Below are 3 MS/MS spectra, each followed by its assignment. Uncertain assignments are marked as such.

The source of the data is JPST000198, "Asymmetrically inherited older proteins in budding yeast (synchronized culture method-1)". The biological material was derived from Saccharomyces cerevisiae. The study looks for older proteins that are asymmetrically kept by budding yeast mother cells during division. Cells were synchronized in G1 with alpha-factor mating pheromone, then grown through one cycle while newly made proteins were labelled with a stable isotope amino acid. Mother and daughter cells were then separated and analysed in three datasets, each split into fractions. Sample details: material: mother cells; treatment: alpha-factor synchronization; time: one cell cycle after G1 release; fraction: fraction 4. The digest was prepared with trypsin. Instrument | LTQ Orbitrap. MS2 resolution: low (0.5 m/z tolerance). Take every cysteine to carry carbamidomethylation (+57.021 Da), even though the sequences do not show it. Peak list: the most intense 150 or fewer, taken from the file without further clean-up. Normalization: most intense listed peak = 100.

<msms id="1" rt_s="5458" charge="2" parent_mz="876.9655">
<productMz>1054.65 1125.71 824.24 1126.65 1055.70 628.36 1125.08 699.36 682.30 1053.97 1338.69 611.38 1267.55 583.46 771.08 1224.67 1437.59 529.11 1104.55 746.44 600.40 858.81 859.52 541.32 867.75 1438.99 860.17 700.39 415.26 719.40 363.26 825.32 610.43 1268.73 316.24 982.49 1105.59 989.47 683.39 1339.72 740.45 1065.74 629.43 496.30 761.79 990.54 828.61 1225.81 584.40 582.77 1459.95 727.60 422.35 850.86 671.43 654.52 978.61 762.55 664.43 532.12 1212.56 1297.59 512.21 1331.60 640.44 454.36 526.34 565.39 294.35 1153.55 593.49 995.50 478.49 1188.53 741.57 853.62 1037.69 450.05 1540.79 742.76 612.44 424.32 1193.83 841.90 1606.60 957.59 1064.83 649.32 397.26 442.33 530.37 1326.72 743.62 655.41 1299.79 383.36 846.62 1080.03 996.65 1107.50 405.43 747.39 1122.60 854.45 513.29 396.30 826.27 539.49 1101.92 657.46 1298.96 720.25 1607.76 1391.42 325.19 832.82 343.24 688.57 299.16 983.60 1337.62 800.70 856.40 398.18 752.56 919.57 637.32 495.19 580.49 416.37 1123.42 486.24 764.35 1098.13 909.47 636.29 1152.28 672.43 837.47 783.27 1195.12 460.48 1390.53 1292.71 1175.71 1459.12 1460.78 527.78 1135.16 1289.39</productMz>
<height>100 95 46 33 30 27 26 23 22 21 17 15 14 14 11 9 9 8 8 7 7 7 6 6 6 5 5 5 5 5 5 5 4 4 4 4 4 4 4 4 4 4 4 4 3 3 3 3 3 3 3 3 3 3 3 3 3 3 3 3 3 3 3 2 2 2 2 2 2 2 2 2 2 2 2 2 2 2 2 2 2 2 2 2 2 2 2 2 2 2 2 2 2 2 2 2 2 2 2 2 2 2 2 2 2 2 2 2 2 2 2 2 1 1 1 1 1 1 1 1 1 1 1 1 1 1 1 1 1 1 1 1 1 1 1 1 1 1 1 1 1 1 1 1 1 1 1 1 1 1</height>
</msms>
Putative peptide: WEVNVAPESTVLQFK[Label:13C(6)]
Estimated probability: 99%
Other possibilities: n/a
Matched peaks:
541.32 y4
640.44 y5
828.61 y7
957.59 y8
1054.65 y9
1125.71 y10
1224.67 y11
1338.69 y12
1437.59 y13
316.24 b2
415.26 b3
529.11 b4
628.36 b5
699.36 b6
1212.56 b11
512.21 b4-NH3
611.38 b5-NH3
682.30 b6-NH3
995.50 b9-NH3
600.40 a5
671.43 a6
416.37 b3 isotope
612.44 b5-NH3 isotope
629.43 b5 isotope
683.39 b6-NH3 isotope
700.39 b6 isotope
996.65 b9-NH3 isotope
1055.70 y9 isotope
1126.65 y10 isotope
1225.81 y11 isotope
1339.72 y12 isotope

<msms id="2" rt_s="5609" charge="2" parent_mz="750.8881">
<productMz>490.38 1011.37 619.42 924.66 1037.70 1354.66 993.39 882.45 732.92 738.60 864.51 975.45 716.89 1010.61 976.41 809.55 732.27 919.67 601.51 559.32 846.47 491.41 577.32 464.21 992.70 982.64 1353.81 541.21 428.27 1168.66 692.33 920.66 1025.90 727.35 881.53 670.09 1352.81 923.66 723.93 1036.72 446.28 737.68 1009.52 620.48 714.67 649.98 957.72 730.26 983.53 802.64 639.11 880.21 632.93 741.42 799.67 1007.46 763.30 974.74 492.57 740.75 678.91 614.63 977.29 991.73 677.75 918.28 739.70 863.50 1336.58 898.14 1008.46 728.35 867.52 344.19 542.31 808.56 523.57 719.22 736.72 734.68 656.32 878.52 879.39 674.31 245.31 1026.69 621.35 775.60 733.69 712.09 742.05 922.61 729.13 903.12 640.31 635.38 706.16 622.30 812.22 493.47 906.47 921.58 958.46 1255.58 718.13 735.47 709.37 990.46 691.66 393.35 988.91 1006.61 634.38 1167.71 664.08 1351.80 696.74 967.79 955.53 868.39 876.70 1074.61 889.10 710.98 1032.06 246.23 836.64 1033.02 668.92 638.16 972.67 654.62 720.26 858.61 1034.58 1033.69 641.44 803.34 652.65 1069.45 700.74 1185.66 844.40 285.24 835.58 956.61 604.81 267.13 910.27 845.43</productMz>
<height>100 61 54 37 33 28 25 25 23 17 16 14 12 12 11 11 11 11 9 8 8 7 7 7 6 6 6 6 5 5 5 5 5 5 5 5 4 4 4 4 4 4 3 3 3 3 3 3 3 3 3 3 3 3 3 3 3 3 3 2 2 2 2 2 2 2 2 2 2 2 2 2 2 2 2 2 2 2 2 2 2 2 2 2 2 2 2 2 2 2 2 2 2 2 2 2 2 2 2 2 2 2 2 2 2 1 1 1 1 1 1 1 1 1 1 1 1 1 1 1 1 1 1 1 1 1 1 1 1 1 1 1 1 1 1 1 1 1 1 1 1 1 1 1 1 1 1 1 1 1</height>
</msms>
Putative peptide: GSSTMIDALEPFVK[Label:13C(6)]
Estimated probability: 75%
Other possibilities: n/a
Matched peaks:
738.60 y6
809.55 y7
924.66 y8
1037.70 y9
1168.66 y10
678.91 y12^2
464.21 b5
577.32 b6
692.33 b7
446.28 b5-H2O
559.32 b6-H2O
739.70 y6 isotope

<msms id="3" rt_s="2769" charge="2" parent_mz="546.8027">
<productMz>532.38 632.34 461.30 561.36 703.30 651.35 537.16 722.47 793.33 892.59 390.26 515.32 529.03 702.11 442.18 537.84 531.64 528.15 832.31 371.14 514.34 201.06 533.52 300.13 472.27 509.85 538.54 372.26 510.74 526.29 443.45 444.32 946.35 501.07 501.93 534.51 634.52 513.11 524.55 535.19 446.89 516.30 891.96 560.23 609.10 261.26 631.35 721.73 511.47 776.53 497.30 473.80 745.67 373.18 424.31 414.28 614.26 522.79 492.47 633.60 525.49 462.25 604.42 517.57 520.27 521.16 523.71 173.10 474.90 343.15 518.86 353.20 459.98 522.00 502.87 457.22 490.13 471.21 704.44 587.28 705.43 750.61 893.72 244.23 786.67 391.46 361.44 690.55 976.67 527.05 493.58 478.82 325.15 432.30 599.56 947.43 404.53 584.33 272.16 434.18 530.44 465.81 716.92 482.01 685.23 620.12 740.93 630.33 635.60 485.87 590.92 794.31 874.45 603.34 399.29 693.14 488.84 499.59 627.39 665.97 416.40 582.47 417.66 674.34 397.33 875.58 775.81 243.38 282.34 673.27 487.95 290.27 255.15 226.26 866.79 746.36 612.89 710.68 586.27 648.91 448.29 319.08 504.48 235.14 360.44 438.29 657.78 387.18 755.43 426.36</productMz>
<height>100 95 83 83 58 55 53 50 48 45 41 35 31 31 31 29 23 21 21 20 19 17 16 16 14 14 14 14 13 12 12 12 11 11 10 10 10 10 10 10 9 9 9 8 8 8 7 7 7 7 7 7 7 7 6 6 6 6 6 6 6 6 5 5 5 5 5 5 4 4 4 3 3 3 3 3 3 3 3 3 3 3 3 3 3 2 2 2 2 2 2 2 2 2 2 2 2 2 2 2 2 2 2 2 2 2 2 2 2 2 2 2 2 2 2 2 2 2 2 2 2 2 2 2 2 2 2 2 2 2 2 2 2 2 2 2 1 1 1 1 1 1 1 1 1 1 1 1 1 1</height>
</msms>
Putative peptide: AEVAALAAENK[Label:13C(6)]
Estimated probability: 99%
Other possibilities: n/a
Matched peaks:
651.35 y6
722.47 y7
793.33 y8
892.59 y9
446.89 y9^2
201.06 b2
300.13 b3
371.14 b4
442.18 b5
520.27 y5-H2O
353.20 b4-H2O
173.10 a2
272.16 a3
343.15 a4
537.84 parent-H2O^2
794.31 y8 isotope
893.72 y9 isotope